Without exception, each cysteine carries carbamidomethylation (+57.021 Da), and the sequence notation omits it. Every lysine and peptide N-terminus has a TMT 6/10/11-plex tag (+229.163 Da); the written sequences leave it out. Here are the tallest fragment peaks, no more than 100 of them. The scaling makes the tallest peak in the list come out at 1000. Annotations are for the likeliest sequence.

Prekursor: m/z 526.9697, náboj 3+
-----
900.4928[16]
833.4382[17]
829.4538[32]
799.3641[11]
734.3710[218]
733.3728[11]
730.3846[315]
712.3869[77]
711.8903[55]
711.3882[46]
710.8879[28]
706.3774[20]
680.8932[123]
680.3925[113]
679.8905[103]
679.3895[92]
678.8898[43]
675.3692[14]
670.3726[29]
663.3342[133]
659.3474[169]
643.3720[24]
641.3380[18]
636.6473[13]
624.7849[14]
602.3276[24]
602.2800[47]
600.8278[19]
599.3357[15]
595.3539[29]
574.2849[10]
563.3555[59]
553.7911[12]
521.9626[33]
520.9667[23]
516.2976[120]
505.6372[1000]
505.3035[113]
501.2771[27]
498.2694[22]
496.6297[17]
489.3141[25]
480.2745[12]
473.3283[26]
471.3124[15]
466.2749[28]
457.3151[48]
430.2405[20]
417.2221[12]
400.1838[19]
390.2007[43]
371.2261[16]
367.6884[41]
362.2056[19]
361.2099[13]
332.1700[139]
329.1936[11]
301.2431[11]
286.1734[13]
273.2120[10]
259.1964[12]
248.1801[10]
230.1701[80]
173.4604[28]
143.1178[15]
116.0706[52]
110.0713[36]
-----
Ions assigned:
| m/z | ion |
|---|---|
| 473.3283 | y2 +PK |
| 489.3141 | y4++ +KM[Oxidation] |
| 595.3539 | y6++ +PD |
| 390.2007 | b1 +C |
| 602.2800 | b3 +PD |
| 480.2745 | b4++ +K |
| 553.7911 | b5++ +M[Oxidation] |
| 457.3151 | y4-CH4SO++ |
| 563.3555 | y6-CH4SO++ |
| 362.2056 | a1 |
| 574.2849 | a3 |
| 505.6372 | precursor-CH4SO+++ |
| 520.9667 | precursor-H2O+++ |
| 230.1701 | tag ion |
Potential peptides:
1) CPDKM[Oxidation]PK [probable]
Modified residues: oxidation on M5 | Elemental formula: C60[13C]12H122N13[15N]3O18S2 | Calculated mass: 1577.8878 Da | Share of listed intensity explained: 35% | Bond coverage: 4 of 6 | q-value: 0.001

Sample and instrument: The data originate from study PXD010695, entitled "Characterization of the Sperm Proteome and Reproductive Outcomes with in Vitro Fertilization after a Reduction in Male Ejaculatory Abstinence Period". Species of origin: Homo sapiens. Experimental condition: material: sperm from semen; clinical group: normal. The proteins had been digested by trypsin. Precursors were fragmented using HCD; instrument: Orbitrap Fusion.